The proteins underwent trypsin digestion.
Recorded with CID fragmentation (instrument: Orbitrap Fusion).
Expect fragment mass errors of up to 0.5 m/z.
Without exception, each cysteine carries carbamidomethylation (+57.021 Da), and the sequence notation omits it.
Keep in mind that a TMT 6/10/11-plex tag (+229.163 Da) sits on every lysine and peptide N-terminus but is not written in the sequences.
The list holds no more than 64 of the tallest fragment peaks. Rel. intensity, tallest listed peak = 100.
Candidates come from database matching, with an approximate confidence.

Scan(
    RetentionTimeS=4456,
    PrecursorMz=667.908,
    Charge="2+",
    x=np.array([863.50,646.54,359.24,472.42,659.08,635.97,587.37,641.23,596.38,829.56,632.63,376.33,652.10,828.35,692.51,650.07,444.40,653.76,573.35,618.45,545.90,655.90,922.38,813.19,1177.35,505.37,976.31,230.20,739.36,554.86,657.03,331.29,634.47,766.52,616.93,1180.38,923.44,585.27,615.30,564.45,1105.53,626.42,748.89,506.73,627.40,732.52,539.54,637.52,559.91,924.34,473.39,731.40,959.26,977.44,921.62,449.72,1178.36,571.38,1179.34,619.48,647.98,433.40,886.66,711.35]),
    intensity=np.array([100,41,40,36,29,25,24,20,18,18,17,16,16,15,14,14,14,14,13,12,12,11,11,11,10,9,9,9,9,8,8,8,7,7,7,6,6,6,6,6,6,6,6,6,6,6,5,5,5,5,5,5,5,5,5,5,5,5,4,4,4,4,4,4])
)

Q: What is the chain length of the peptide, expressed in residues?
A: It has 8 residues.

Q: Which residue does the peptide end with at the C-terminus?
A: K (lysine).

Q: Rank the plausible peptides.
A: EIPGIGYK
Reliability: very strong

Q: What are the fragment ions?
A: y1 = 376.33 | y3 = 596.38 | y5 = 766.52 | y6 = 863.50 | b1 = 359.24 | b2 = 472.42 | b4 = 626.42 | b5 = 739.36 | y4-NH3 = 692.51 | a1 = 331.29 | a2 = 444.40 | prec-H2O^2 = 659.08 | b2 13C = 473.39

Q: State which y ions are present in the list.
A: y1, y3, y5 and y6.